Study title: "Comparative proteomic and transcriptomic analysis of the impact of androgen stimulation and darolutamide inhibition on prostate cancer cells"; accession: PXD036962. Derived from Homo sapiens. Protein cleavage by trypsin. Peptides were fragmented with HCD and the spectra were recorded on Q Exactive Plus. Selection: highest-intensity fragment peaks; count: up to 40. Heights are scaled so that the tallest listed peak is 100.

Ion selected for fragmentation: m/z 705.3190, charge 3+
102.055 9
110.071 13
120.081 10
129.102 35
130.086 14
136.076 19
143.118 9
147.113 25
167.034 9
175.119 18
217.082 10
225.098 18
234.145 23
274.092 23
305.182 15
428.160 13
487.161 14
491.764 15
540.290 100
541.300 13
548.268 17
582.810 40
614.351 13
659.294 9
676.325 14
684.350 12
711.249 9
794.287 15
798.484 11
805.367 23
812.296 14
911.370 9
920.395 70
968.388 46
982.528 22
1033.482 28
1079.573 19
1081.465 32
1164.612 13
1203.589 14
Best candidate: SHPGC(+57.02)GDTVGLIDEQNEASK
Confidence in the match: very high, 99%
Matched intensity: 57%
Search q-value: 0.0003
Source protein: TBC1 domain family member 30 (TBC1D30, Q9Y2I9)
Location: 744-763
Protein's organism: Homo sapiens
Order not fixed by the main ion series: S1-H2, P3-D7, N16-E17
Identified fragments: imm. E at 102.055, imm. H at 110.071, y1-H2O at 129.102, y1-NH3 at 130.086, y1 at 147.113, internal DT at 217.082, b2 at 225.098, y2 at 234.145, y3 at 305.182, internal PGC(+57.02)GD at 487.161, y5 at 548.268, y6-NH3 at 659.294, y6 at 676.325, b7 at 711.249, b8-H2O at 794.287, y7 at 805.367, b8 at 812.296, b9 at 911.370, y8 at 920.395, b10 at 968.388, y9 at 1033.482, b11 at 1081.465, y11 at 1203.589